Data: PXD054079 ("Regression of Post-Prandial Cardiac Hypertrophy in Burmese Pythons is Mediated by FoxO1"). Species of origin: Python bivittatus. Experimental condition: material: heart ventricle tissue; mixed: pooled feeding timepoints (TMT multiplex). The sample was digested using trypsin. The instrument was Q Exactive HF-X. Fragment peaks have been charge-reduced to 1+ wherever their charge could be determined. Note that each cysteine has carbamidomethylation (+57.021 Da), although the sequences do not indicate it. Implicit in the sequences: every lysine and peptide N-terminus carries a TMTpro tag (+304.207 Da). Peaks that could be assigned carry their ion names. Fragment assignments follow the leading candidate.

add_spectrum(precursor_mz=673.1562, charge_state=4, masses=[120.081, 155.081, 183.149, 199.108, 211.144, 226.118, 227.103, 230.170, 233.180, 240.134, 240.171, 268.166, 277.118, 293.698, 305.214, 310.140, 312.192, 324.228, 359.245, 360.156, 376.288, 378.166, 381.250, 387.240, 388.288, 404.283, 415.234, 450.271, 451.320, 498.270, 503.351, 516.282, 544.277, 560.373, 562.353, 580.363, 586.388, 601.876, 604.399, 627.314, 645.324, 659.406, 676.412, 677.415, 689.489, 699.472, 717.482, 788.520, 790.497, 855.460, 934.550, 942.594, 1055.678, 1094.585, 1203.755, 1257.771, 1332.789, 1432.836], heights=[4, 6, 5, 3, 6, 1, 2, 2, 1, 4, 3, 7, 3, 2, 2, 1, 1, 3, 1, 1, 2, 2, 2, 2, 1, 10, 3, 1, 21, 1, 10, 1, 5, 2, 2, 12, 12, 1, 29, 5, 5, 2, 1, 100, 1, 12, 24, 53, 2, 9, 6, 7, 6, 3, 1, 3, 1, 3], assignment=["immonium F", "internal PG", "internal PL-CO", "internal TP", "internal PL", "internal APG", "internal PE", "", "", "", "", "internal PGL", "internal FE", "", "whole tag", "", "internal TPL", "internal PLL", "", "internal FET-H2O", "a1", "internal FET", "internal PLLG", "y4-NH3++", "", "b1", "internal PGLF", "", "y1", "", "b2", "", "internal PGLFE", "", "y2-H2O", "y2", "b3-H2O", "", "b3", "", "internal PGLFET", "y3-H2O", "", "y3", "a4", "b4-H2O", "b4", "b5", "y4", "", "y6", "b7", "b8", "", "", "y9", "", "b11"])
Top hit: VVTIAPGLFETPLLGSLPEK (confident)
Intensity explained: 90%; Backbone bonds with an ion: 13 of 19; From protein: 3-hydroxyacyl-CoA dehydrogenase type-2 (HSD17B10, A0A9F2KV53); Position in protein: 193-212; Organism: Python bivittatus; Order not shown by the fragments: P6-G7, F9-T11, P12-L14, G15-S16